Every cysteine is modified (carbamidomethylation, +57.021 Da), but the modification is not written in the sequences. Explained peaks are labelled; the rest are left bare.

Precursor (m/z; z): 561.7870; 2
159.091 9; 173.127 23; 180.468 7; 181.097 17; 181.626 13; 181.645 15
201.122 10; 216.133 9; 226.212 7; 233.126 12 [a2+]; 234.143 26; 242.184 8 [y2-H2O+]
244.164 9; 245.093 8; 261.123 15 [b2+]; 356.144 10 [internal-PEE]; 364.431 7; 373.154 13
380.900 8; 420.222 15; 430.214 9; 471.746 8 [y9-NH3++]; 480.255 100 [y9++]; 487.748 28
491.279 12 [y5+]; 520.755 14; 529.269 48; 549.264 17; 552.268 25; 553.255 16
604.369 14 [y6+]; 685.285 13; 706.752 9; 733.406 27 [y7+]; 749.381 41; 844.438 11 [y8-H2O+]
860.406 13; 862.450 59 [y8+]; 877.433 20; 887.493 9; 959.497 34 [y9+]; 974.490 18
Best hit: YPEEISSGLK
Reliability: 99%
Modified residues: none | Intensity explained: 40% | Bonds covered: 5 of 9 | Protein: Histone transcription regulator 3 (HIR3, P47171) | Protein positions: 1549-1558 | Species: Saccharomyces cerevisiae | Precursor neutral mass: 1121.559 Da

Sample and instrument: The sample was prepared from Saccharomyces cerevisiae. Experimental condition: strain: BY4741; material: isolated vacuoles; genotype: vps35 deletion; time: stationary phase. Cleavage enzyme: trypsin. Spectra were recorded on Orbitrap Eclipse using HCD fragmentation.